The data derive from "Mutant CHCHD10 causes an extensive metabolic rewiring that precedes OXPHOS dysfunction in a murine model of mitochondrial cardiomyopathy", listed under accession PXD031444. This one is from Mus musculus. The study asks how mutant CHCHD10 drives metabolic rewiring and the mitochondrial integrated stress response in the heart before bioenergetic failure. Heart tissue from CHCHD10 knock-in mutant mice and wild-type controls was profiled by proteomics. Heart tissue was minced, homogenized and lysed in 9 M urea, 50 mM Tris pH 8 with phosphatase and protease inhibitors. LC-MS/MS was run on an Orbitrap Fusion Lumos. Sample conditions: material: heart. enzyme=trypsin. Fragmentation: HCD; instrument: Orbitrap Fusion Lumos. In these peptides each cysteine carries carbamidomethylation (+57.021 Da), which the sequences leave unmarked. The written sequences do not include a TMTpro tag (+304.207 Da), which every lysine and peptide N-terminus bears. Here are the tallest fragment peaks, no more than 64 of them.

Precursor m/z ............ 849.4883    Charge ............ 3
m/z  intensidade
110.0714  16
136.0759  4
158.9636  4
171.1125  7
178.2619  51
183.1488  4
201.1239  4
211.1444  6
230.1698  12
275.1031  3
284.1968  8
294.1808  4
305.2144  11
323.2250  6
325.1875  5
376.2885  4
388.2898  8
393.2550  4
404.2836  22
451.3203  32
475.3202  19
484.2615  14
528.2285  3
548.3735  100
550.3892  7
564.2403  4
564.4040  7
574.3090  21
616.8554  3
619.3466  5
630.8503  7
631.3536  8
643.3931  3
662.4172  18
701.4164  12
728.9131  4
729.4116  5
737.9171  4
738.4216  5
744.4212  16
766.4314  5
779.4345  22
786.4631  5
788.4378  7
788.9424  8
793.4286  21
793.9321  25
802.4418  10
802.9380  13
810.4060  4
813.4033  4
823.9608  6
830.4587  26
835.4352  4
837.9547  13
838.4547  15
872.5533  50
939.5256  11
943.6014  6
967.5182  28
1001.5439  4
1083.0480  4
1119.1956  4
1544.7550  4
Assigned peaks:
548.3735 y_2
872.5533 y_5
451.3203 y_1
967.5182 b_6
830.4587 b_5
793.9321 b_12-18^2 isotope
404.2836 b_1
574.3090 b_8^2
793.4286 b_12-18^2
475.3202 b_2
662.4172 y_3
110.0714 imm(H)
838.4547 b_13^2 isotope
484.2615 b_6^2
837.9547 b_13^2
802.9380 b_12^2 isotope
701.4164 b_4
305.2144 whole tag
939.5256 a_6
802.4418 b_12^2
631.3536 b_9^2 isotope
630.8503 b_9^2
211.1444 int(PL)
738.4216 b_11^2 isotope
729.4116 b_11-18^2 isotope
325.1875 int(PLN)
728.9131 b_11-18^2
737.9171 b_11^2
294.1808 int(PT[Dehydrated]L)
183.1488 int(PL-28)
376.2885 a_1
First choice: VAPEEHPT[Dehydrated]LLTEAPLNPK (85%)
Formula: C104[13C]14H190N24[15N]4O33; Monoisotopic mass: 2545.4401 Da; Explained intensity: 68%; Bonds covered: 13 of 17; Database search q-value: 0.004; Neutral mass: 2545.443 Da